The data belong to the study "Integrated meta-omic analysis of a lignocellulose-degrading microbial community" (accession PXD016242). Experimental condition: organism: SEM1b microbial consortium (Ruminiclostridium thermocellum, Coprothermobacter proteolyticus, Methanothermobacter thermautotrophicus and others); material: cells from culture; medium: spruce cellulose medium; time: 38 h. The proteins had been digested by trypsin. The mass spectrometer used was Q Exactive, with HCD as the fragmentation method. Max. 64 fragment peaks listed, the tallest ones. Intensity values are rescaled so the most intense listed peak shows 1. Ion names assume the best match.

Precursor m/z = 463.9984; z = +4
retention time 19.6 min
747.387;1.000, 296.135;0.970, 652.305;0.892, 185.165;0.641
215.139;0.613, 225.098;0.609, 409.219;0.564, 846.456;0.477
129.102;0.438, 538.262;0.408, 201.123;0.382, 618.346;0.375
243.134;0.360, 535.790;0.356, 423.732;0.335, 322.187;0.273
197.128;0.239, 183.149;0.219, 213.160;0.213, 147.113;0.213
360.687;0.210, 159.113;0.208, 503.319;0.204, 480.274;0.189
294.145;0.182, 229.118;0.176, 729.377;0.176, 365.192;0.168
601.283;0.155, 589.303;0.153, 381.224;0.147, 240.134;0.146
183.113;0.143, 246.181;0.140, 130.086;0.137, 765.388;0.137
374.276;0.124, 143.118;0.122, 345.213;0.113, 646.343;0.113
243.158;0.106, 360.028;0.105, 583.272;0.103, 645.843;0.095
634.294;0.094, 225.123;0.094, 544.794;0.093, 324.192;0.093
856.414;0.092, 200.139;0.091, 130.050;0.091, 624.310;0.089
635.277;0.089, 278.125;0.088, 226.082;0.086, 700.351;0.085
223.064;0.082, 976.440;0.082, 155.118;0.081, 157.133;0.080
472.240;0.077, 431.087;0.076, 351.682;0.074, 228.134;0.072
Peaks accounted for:
129.102	y1-H2O
130.086	y1-NH3
147.113	y1
185.165	int LV-CO
200.139	int NI-CO
201.123	int VE-CO
213.160	int LV
215.139	int IE-CO
225.098	b2
225.123	int IE-H2O
228.134	int NI
229.118	int VE
243.134	int IE
243.158	y4-H2O++
246.181	y2
278.125	b3-H2O
296.135	b3
322.187	int HAI
365.192	y6-H2O++
374.276	y3
381.224	a4
409.219	b4
423.732	y7++
472.240	int DEKV
480.274	y8++
503.319	y4
535.790	y9-H2O++
538.262	b5
544.794	y9++
618.346	y5
624.310	a6
634.294	b6-H2O
635.277	b6-NH3
652.305	b6
729.377	y6-H2O
747.387	y6
765.388	b7
846.456	y7
Matches:
#1 SHAIENIELVEDEKVK (near certain)
Molecular formula: C80H133N21O29
Explained intensity: 78%
Bond coverage: 14 of 15
Taxon: Acetivibrio thermocellus
Observed mass: 1851.964 Da
Termini: one end was not made by the enzyme
Residues whose order the peaks leave open: S1-H2